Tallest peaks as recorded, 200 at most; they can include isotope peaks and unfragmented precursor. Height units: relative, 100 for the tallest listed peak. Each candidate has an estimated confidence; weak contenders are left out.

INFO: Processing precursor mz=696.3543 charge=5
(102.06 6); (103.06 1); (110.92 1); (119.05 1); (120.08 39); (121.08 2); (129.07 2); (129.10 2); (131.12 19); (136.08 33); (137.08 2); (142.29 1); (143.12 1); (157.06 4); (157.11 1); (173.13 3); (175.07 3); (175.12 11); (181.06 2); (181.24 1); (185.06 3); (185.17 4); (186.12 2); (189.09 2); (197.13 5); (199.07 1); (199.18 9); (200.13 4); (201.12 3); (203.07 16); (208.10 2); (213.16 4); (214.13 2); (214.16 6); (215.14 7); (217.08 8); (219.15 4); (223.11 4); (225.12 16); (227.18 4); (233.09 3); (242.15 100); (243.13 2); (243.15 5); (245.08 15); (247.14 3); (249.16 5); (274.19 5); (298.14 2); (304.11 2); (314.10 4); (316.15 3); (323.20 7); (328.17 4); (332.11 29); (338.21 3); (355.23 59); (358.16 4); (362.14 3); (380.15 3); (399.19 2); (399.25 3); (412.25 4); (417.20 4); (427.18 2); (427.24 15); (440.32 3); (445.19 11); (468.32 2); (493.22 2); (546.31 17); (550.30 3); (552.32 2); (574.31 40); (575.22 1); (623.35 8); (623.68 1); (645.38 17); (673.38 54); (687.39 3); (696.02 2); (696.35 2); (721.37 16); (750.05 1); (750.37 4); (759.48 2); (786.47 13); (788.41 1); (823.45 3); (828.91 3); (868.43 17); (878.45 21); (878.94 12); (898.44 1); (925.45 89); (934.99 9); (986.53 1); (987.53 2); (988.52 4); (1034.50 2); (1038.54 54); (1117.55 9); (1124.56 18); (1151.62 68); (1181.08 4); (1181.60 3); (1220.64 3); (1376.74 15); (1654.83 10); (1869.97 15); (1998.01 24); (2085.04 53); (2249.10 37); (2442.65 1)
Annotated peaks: y_1 +R (175.12), y_4 +TYL (552.32), y_5 +A (623.35), y_7 +SI (823.45), y_8 +Y (986.53), y_10 +PH (1220.64), y_11 +R (1376.74), y_13 +YD (1654.83), y_14^2+ +T (878.45), y_15^2+ +L (934.99), y_16 +E (1998.01), y_17 +S (2085.04), y_18^2+ +Y (1124.56), y_18^3+ (750.05), y_19^2+ +I (1181.08), b_2 +GR (214.13), b_3 +N (328.17), b_4 +V (427.24), b_5 +F (574.31), b_6 +V (673.38), b_7 +L (786.47), b_9 +SD (988.52), b_10 +E (1117.55), y_1-H2O (157.11), y_17-NH3^2+ (1034.50), a_4 (399.25), a_5 (546.31), a_6 (645.38), internal LSD-H2O (298.14), internal SDE-H2O (314.10), internal LSD (316.15), internal SDE (332.11), internal DEI (358.16), internal YSE-H2O (362.14), internal YSE (380.15), internal LSDE (445.19), Imm-E (102.06), Imm-F (120.08), Imm-Y (136.08), Imm-F iso1 (121.08), Imm-Y iso1 (137.08), y_8 iso1 (987.53)
Suggested sequence: GRNVFVLSDEIYSELTYDRPHYSIATYLR
Confidence: high, 99%
Mods: none; Calculated mass: 3476.7365 Da; Explained intensity: 42%; Cleavages seen: 21 of 28; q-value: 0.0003; Protein match: Probable N-acetyl-LL-diaminopimelate aminotransferase (dapX, P16524); Position in protein: 192-220; Species: Bacillus subtilis; Measured neutral mass: 3476.735 Da

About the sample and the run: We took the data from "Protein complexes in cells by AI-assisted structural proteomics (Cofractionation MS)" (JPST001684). The biological source of the sample is Bacillus subtilis subsp. subtilis str. 168. Sample conditions: strain: 168. Enzyme used for proteolysis: trypsin. Tandem mass spectra were obtained on Q Exactive.